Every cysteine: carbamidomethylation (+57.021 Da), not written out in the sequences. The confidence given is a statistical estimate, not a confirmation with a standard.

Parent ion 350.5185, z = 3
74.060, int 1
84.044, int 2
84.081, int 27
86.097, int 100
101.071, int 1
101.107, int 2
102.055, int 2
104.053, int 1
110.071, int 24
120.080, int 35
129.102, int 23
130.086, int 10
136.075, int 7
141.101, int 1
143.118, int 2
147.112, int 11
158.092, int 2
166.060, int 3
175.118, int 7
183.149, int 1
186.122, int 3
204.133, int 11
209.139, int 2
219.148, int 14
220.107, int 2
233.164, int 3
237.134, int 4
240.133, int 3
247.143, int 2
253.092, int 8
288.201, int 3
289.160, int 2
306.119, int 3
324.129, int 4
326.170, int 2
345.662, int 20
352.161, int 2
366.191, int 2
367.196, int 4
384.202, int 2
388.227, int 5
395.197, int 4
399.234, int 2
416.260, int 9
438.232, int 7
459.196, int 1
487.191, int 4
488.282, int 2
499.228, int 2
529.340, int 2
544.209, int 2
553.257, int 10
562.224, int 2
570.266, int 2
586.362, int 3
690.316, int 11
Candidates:
  IFVHDAYGK | 0.99
Formula: C50H72N12O13; Monoisotopic mass: 1048.5342 Da; Explained intensity: 84%; Bond coverage: 7 of 8; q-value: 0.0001
Peaks accounted for: 147.112 = y1+ | 74.060 = y1++ | 204.133 = y2+ | 367.196 = y3+ | 438.232 = y4+ | 553.257 = y5+ | 690.316 = y6+ | 345.662 = y6++ | 395.197 = y7++ | 129.102 = y1-H2O+ | 130.086 = y1-NH3+ | 186.122 = y2-H2O+ | 233.164 = a2+ | 209.139 = int(VH-CO) | 219.148 = int(FV-CO) | 237.134 = int(VH) | 247.143 = int(FV) | 253.092 = int(HD) | 324.129 = int(HDA) | 352.161 = int(VHD) | 384.202 = int(FVH) | 487.191 = int(HDAY) | 499.228 = int(FVHD) | 84.081 = K-NH3 immonium | 86.097 = L/I immonium | 101.107 = K immonium | 110.071 = H immonium | 120.080 = F immonium | 136.075 = Y immonium

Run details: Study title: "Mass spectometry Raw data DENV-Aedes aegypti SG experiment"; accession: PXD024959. Species listed for the study: Aedes aegypti and Dengue virus. The study looks for Aedes aegypti salivary gland proteins that bind dengue virus particles. Sucrose-purified DENV2 virions were incubated with or without salivary gland extract, re-purified on a sucrose gradient and analysed by LC-MS/MS in three biological replicates. Candidate binders were then tested by RNAi in cells and mosquitoes. The proteins were cleaved with trypsin.